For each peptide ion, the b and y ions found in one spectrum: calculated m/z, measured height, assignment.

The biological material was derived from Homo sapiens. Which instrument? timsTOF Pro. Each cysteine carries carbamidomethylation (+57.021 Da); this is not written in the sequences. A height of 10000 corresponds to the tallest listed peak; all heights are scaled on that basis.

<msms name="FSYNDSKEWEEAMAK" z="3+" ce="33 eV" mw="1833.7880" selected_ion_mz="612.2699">
<mzs>604.78 349.19 549.27 662.30 844.37 993.43 800.85 844.85 1437.63 864.39 420.23 1121.53</mzs>
<intensities>10000 9175 8511 8184 7192 6113 5952 5952 5869 5122 4133 1901</intensities>
<assignment>"y10^2" "y3" "y5" "y11^2" "y14^2" "y8" "y13^2" "b14^2" "y12" "y7" "y4" "y9"</assignment>
</msms>

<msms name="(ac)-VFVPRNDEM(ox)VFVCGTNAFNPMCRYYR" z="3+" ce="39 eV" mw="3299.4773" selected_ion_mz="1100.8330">
<mzs>1128.51 1151.50 1077.99 689.31 999.49 1146.52</mzs>
<intensities>10000 6650 5493 4341 2142 604</intensities>
<assignment>"b19^2" "y18^2" "y17^2" "y10^2" "b8" "b9"</assignment>
</msms>

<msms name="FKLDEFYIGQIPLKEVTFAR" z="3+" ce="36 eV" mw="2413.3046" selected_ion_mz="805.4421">
<mzs>891.50 736.44 494.27 389.25 621.31 633.32 1013.54 1070.08 1354.70 528.77 943.46 1241.62 1060.61 963.56 722.38</mzs>
<intensities>10000 8569 8198 6147 6025 5713 5527 4722 4348 4285 4285 3975 3665 2981 2112</intensities>
<assignment>"y15^2" "y13^2" "y4" "b3" "b10^2" "b5" "y17^2" "y18^2" "b11" "b8^2" "b7" "b10" "y9" "y8" "y6"</assignment>
</msms>

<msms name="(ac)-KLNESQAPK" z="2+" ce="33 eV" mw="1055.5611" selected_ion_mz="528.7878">
<mzs>398.24 530.29 659.34 886.46 527.28 742.37 773.38 614.31 315.20</mzs>
<intensities>10000 9629 9629 9136 8765 7900 7900 6665 2715</intensities>
<assignment>"b3" "y5" "y6" "y8" "b4" "b6" "y7" "b5" "y3"</assignment>
</msms>

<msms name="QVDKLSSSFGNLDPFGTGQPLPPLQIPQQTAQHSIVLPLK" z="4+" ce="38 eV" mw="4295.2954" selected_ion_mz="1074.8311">
<mzs>671.37 1095.05 1159.68 1331.26 989.98 1054.61 696.34 897.44 845.44 1302.75 836.99 1105.67 584.34</mzs>
<intensities>10000 7847 7769 7461 6768 6538 6309 6152 5229 5229 5156 4768 3691</intensities>
<assignment>"b6" "b21^2" "y21^2" "y25^2" "b19^2" "y19^2" "b13^2" "b17^2" "b8" "y24^2" "y15^2" "y10" "b5"</assignment>
</msms>

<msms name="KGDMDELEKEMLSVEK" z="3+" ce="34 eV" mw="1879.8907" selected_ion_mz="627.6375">
<mzs>276.16 482.26 876.91 653.79 667.85 375.22 1175.52 835.42 462.26 575.34 710.33 918.39 963.52 706.38 547.22 676.26 789.34 1205.64 1092.56 432.19 588.27</mzs>
<intensities>10000 7246 6230 5942 5942 5361 5361 5073 5000 4927 4709 4565 4204 3840 3550 3550 3262 1666 942 652 652</intensities>
<assignment>"y2" "y8^2" "y15^2" "b11^2" "y11^2" "y3" "b10" "y7" "y4" "y5" "b12^2" "b8" "y8" "y6" "b5" "b6" "b7" "y10" "y9" "b4" "b10^2"</assignment>
</msms>

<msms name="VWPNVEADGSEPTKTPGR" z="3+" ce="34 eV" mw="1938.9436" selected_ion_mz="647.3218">
<mzs>722.36 430.24 608.30 827.91 756.44 672.82 779.38 1029.53 286.15 885.48 329.19</mzs>
<intensities>10000 9321 8647 7896 6768 6240 6167 6089 5112 4888 3984</intensities>
<assignment>"y14^2" "y4" "y12^2" "y16^2" "y7" "y13^2" "y15^2" "y10" "b2" "y8" "y3"</assignment>
</msms>

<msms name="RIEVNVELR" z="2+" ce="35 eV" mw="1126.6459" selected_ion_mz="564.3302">
<mzs>840.46 729.43 858.47 399.24 417.25 288.20 953.54 971.55 630.36 711.41 612.35</mzs>
<intensities>10000 9438 7676 6973 6548 6479 6055 4648 4226 3662 3450</intensities>
<assignment>"b7" "y6" "y7" "b3" "y3" "y2" "b8" "y8" "y5" "b6" "b5"</assignment>
</msms>

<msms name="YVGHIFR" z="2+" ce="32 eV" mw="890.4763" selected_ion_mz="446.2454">
<mzs>320.16 457.22 629.35 728.42 263.14</mzs>
<intensities>10000 8398 8101 7002 2700</intensities>
<assignment>"b3" "b4" "y5" "y6" "b2"</assignment>
</msms>

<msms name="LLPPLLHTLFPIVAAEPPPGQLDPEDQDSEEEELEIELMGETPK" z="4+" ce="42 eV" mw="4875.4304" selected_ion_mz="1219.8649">
<mzs>345.21 244.17 1224.04 531.28 1145.71 863.52 727.96 799.00 324.23 662.32 904.44 763.48 775.40 474.26 1596.99 1017.53 1259.66 694.85</mzs>
<intensities>10000 8281 6499 6304 6177 5859 5796 5225 4521 4521 3950 3757 3757 3313 2866 2739 2421 637</intensities>
<assignment>"y3" "y2" "y21^2" "y5" "b10" "b16^2" "b13^2" "b15^2" "b3" "y6" "y8" "b14^2" "y7" "y4" "b15" "y9" "y11" "y12^2"</assignment>
</msms>